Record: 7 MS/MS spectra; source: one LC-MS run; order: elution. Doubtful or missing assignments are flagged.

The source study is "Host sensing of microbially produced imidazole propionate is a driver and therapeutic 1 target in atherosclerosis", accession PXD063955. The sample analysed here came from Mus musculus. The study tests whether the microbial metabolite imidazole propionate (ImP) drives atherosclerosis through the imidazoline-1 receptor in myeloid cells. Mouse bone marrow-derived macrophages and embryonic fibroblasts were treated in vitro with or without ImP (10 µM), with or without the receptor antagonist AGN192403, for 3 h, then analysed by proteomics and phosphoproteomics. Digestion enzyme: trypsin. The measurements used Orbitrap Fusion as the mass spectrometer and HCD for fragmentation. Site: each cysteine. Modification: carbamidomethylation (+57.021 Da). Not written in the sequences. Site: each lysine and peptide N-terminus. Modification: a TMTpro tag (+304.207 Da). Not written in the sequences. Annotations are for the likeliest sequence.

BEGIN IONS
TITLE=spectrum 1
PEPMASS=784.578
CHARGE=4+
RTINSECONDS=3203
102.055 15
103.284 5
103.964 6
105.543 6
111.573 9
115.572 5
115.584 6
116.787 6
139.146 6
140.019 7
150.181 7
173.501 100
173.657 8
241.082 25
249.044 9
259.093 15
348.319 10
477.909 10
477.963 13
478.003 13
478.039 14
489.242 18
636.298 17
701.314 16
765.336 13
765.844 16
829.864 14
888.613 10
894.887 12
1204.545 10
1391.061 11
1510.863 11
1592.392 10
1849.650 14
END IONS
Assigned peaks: {"489.242": "y4", "636.298": "b9 2+", "765.336": "b11 2+", "829.864": "b12 2+", "102.055": "E immonium", "765.844": "b11 2+ M+1"}
Top candidate: EEAHGEQGEEEEEEEEEEDVAENR (60%)
Observed mass: 3134.283 Da

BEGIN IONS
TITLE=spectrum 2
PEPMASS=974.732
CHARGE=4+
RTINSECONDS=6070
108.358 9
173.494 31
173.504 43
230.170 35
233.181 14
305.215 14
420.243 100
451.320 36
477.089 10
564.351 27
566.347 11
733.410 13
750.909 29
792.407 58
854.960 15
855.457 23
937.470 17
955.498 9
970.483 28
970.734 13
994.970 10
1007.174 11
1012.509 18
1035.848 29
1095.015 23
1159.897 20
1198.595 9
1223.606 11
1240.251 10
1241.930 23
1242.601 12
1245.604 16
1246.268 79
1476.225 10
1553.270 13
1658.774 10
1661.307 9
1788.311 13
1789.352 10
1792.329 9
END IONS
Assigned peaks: {"451.320": "y1", "566.347": "y2", "564.351": "y4 2+", "750.909": "y7 2+", "937.470": "y10 2+", "994.970": "y11 2+", "1095.015": "y13 2+", "1553.270": "y19 2+", "1035.848": "y19 3+", "1159.897": "y23 3+", "970.483": "parent-NH3 4+", "792.407": "internal DEKD", "305.215": "whole tag", "970.734": "parent-NH3 4+ M+1"}
Top candidate: NGSLDSPGKQDAEDEEDEEDEKDK (90%)
Mods: only the fixed ones | Cleavages seen: 9 of 23 | Observed mass: 3894.899 Da | Stretches of unproven order: G2-D5, S6-D11, A12-E13, E15-D17, E18-D20, E21-K22

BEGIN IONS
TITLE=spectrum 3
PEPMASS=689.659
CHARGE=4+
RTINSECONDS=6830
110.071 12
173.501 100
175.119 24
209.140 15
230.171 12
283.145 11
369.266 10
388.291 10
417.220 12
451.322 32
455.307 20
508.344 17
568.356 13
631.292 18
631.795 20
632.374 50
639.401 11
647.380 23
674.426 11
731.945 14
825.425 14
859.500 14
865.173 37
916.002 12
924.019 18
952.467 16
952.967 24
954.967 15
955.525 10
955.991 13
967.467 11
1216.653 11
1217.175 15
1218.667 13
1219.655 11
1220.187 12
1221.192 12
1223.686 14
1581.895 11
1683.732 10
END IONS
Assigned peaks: {"175.119": "y1", "632.374": "y6", "647.380": "y9 2+", "924.019": "y14 2+", "369.266": "b1 2+", "455.307": "b3 2+", "568.356": "b5 2+", "674.426": "b7 2+", "731.945": "b8 2+"}
Top candidate: KATPEIVDNKDGTVTVR (90%)
Mods: only the fixed ones | Cleavages seen: 7 of 16 | Observed mass: 2754.607 Da | Stretches of unproven order: A2-T3, P4-E5, I6-V7, N9-D11, G12-V16

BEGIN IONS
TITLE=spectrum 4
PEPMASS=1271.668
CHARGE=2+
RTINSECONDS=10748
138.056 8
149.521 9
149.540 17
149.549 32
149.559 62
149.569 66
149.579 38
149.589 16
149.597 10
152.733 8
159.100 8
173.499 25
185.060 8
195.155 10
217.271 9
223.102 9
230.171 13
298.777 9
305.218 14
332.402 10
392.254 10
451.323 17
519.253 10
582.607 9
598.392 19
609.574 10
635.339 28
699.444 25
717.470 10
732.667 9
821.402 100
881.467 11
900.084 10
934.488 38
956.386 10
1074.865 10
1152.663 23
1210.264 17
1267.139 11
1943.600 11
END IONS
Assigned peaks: {"451.323": "y1", "598.392": "y2", "699.444": "y3", "1152.663": "y7", "392.254": "b1", "635.339": "b3", "821.402": "b5", "934.488": "b6", "305.218": "whole tag"}
Top candidate: SQDADLPGSSGAPENLTFK (90%)
Mods: only the fixed ones | Cleavages seen: 8 of 18 | Observed mass: 2541.321 Da | Stretches of unproven order: Q2-D3, A4-D5, P7-A12, P13-L16

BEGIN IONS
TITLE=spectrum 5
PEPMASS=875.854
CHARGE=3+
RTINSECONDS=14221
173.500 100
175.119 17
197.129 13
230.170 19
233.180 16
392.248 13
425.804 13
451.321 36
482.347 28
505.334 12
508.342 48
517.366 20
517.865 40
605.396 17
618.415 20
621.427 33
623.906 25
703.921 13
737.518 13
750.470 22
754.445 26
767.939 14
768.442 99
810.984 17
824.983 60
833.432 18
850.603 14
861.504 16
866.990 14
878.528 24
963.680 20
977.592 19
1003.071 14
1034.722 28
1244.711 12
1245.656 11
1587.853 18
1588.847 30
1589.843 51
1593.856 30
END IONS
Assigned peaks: {"451.321": "y1", "508.342": "y2", "621.427": "y3", "750.470": "y4", "878.528": "y5", "977.592": "y6", "737.518": "b1", "850.603": "b2", "425.804": "b2 2+", "963.680": "b3", "482.347": "b3 2+", "1034.722": "b4", "517.865": "b4 2+", "623.906": "b6 2+", "703.921": "b7 2+", "768.442": "b8 2+", "824.983": "b9 2+", "1003.071": "b12 2+", "861.504": "y5-NH3"}
Top candidate: KLLAPDCEIVQELGK (99%)
Mods: only the fixed ones | Cleavages seen: 13 of 14 | Observed mass: 2624.540 Da | Stretches of unproven order: P5-D6

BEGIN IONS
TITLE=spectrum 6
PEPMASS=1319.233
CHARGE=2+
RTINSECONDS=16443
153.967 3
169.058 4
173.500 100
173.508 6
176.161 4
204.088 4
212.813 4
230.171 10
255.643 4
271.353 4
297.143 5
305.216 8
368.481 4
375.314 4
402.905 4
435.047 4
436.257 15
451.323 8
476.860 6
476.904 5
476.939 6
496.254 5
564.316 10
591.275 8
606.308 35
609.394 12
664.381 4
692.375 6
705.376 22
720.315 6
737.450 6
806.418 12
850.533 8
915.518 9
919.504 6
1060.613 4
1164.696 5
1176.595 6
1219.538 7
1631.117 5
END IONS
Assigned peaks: {"451.323": "y1", "609.394": "y3", "737.450": "y4", "850.533": "y5", "1164.696": "y8", "606.308": "b3", "705.376": "b4", "915.518": "b6", "305.216": "whole tag"}
Top candidate: GEDVPLTEQTVSQVLQSAK (90%)
Mods: only the fixed ones | Cleavages seen: 8 of 18 | Observed mass: 2636.451 Da | Stretches of unproven order: G1-D3, P5-L6, T7-V11, S12-V14, S17-A18
Apparently also in the isolation window: MQQNIQELEEQLEEEESAR (2+), giving b2 564.316, y5 591.275, b3 692.375, y6 720.315, b4 806.418, b5 919.504

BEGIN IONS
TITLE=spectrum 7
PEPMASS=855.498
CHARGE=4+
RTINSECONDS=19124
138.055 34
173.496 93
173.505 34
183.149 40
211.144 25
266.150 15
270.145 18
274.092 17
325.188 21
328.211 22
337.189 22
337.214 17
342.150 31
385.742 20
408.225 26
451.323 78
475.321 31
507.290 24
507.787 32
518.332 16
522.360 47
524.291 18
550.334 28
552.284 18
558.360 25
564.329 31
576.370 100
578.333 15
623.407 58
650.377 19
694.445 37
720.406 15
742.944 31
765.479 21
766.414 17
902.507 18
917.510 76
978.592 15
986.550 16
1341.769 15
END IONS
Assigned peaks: {"451.323": "y1", "522.360": "y2", "623.407": "y3", "694.445": "y4", "765.479": "y5", "978.592": "y8", "742.944": "y14 2+", "475.321": "b2", "576.370": "b3", "917.510": "b6", "1341.769": "b10", "558.360": "b3-H2O", "183.149": "internal PL-CO", "211.144": "internal PL", "266.150": "internal PPA", "270.145": "internal TPA", "325.188": "internal PGGL", "337.189": "internal PPAA", "342.150": "internal PPM(+15.99)", "408.225": "internal PPAAA", "507.290": "internal PPAAAV", "552.284": "internal PPM(+15.99)PL"}
Top candidate: AVTPPM(+15.99)PLLTPATPGGLPPAAAVAAAAATAK (90%)
Mods: oxidation on M6 | Cleavages seen: 11 of 30 | Observed mass: 3417.963 Da | Stretches of unproven order: A1-V2, P4-M6, P7-T10, P11-L17, P18-V23